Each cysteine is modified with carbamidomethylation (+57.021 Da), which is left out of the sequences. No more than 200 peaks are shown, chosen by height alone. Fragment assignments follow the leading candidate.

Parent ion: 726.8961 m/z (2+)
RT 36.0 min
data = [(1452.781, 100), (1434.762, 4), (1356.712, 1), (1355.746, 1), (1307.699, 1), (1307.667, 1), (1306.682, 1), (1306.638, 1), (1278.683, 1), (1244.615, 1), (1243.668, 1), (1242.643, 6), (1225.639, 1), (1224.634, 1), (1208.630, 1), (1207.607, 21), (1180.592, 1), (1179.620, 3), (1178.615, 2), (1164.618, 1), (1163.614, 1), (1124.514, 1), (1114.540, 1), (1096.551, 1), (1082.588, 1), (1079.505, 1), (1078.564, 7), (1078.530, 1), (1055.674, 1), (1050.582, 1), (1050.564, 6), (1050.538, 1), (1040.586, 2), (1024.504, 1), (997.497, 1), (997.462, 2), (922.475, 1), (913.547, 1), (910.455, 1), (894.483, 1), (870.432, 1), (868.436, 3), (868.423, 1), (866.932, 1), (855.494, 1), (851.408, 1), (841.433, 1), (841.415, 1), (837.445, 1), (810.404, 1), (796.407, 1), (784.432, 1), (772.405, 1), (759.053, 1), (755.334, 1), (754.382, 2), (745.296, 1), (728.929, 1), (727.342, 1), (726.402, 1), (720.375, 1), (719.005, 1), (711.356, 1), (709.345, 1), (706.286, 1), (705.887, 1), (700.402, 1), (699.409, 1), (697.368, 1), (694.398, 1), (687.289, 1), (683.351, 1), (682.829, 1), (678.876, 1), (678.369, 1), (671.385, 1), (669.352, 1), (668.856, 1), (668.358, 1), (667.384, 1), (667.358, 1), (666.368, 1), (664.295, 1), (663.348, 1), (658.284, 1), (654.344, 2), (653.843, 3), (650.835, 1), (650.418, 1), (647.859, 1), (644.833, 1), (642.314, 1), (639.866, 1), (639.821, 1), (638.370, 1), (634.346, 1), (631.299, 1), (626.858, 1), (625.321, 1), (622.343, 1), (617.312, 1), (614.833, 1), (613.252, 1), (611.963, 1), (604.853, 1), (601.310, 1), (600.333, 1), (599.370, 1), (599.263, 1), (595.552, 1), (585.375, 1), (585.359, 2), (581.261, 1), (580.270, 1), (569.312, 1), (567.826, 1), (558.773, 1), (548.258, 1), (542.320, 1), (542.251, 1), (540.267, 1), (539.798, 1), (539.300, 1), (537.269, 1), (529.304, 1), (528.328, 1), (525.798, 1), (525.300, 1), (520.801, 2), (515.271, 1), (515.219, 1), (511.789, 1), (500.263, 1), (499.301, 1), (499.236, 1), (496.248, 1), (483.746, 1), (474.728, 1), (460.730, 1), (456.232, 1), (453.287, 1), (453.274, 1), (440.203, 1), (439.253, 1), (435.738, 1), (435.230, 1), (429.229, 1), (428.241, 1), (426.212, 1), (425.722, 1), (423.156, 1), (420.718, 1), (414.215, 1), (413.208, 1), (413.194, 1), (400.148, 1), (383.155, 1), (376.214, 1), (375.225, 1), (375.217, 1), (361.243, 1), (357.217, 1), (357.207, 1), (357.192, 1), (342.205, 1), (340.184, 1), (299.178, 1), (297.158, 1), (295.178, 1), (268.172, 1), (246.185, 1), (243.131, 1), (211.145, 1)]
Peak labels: y2 +VK (246.19), y3 +E (375.23), y5 +PI (585.36), y6 +N (699.41), y7 +R (855.49), y9 +QG (1040.59), y9 2+ (520.80), y11 +SD (1242.64), y12 +I (1355.75), y12 2+ (678.37), b2 +PI (211.15), b4 +SD (413.21), b7 +QGR (754.38), b8 +N (868.42), b10 +PI (1078.56), b11 +E (1207.61), b12 +V (1306.68), b12 2+ (653.84), y3-H2O (357.22), y9-H2O 2+ (511.79), y10-H2O 2+ (569.31), y11-H2O (1224.63), y11-NH3 (1225.64), y12-H2O 2+ (669.35), b6-H2O (580.27), b6-NH3 (581.26), b8-NH3 (851.41), b8-NH3 2+ (426.21), b9-NH3 2+ (474.73), b12-H2O 2+ (644.83), a10 (1050.56), a12 (1278.68), prec (1452.78), internal-PIE (340.18), internal-IEV (342.21), internal-PIEV (439.25), internal-QGRN (456.23), b12 2+ isotope (654.34), y12 2+ isotope (678.88)
Top hit: PISDQGRNPIEVK [99%]
Modified residues: none | Formula: C62H105N19O21 | Calculated mass: 1451.7732 Da | Intensity explained: 70% | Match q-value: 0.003 | Order not fixed by the main ion series: S3-D4, Q5-G6, P9-I10

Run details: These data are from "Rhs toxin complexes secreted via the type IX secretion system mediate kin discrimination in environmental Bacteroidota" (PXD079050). Taxonomy: Chryseobacterium nematophagum. The sample: material: culture supernatant (secreted proteins); genotype: wild type; time: overnight culture; extract: TCA precipitation. Protein digestion was performed with trypsin. The peptides were measured on timsTOF HT.